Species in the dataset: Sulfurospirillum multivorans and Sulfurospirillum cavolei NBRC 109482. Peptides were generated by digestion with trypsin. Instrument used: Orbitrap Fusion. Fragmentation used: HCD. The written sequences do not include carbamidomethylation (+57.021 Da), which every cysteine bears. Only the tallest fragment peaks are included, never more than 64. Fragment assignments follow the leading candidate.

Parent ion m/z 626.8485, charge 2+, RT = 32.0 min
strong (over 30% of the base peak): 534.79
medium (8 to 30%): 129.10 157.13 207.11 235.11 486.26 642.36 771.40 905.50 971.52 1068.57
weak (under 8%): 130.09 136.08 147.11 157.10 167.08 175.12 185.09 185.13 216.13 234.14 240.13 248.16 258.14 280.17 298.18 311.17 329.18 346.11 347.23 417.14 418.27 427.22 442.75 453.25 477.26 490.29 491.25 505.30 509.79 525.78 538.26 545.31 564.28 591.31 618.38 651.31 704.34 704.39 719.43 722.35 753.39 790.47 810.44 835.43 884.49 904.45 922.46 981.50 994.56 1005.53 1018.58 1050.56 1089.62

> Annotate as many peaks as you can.
y1 at 147.11 | y2 at 234.14 | y3 at 347.23 | y4 at 418.27 | y5 at 505.30 | y6 at 642.36 | y7 at 771.40 | y8 at 884.49 | y8 2+ at 442.75 | y9 at 971.52 | y9 2+ at 486.26 | y10 at 1068.57 | y10 2+ at 534.79 | b2 at 185.13 | b8 at 835.43 | y1-H2O at 129.10 | y1-NH3 at 130.09 | y2-H2O at 216.13 | y7-H2O at 753.39 | y9-H2O 2+ at 477.26 | y10-H2O at 1050.56 | y10-H2O 2+ at 525.78 | a2 at 157.13 | PS-CO internal at 157.10 | PS-H2O internal at 167.08 | PS internal at 185.09 | IPS-H2O internal at 280.17 | IPS internal at 298.18 | PSIE internal at 427.22 | PSIEH internal at 564.28 | PSIEHS internal at 651.31

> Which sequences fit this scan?
AIPSIEHSALSK
Estimated probability: 99%
Other contenders: none found

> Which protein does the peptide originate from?
Leucine--tRNA ligase (leuS, A0AA86E033, Sulfurospirillum multivorans), residues 650 to 661.

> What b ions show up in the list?
b2 and b8.

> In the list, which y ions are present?
y1, y2, y3, y4, y5, y6, y7, y8, y9 and y10.

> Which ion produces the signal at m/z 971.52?
Peak m/z 971.52 -> y9: the last 9 residues (SIEHSALSK), charge 1+.